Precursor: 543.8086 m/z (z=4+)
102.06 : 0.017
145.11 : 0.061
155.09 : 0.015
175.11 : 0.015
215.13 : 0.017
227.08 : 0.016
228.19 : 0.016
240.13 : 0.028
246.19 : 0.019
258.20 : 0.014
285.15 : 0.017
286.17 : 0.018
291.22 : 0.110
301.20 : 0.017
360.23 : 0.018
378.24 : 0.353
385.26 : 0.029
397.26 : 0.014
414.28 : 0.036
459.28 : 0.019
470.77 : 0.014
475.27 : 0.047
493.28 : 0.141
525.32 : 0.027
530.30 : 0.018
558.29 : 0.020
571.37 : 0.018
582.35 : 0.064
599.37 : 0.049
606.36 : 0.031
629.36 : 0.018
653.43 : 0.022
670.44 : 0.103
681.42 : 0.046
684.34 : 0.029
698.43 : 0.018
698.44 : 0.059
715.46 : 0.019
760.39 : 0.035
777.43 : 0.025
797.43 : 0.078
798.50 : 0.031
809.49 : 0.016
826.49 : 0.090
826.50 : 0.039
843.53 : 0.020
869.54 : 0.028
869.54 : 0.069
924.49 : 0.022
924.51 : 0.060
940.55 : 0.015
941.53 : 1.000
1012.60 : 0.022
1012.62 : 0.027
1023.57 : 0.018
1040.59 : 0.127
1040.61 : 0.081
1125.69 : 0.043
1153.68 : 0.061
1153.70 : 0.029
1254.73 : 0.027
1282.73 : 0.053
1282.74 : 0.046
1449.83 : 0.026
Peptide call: [iTRAQ4plex]-IRQGVQDVLELGNLDSK[iTRAQ4plex]
Match confidence: 0.99
Alternative assignments: none close
PTMs: an iTRAQ 4-plex tag on the N-terminus and an iTRAQ 4-plex tag on K17; Formula: C88[13C]6H162N26[15N]2O30; Error: -4.6 ppm; Explained intensity: 71%; Bond coverage: 13 of 16; Protein: GDP-mannose 4,6-dehydratase (gmd, A0A2W1KM14); Location: 201-217; Species: Acidithiobacillus ferrooxidans; Order taken from the database: R2-G4, G12-N13
Fragment annotation:
- b(7), 941.53
- y(2), 378.24
- y(3), 493.28
- b(8), 1040.59
- y(1), 291.22
- b(4)-NH3, 582.35
- b(9), 1153.68
- cleaved tag, 145.11
- b(7)-NH3, 924.51
- b(5), 698.44
- b(10), 1282.73
- b(4), 599.37
- y(3)-H2O, 475.27
- b(5)-NH3, 681.42
- a(9), 1125.69
- b(6), 826.50
- y(6)-NH3, 760.39
- y(4), 606.36
- a(6), 798.50
- a(10), 1254.73
- b(3)-NH3, 525.32
- y(6), 777.43
- a(8), 1012.60
- b(8)-NH3, 1023.57
- y(2)-H2O, 360.23
- immonium E, 102.06
- b(6)-NH3, 809.49
- b(1), 258.20
- b(2)-NH3, 397.26

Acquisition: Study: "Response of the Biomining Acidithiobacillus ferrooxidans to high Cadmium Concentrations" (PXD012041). The sample analysed here came from Acidithiobacillus ferrooxidans ATCC 53993. The sample: strain: ATCC 53993; material: cells; itraq mix: control (114), adapted to 100 mM CdSO4 (115), 60 min shock in 75 mM CdSO4 (116). Digest: trypsin. Data acquired on TripleTOF 5600.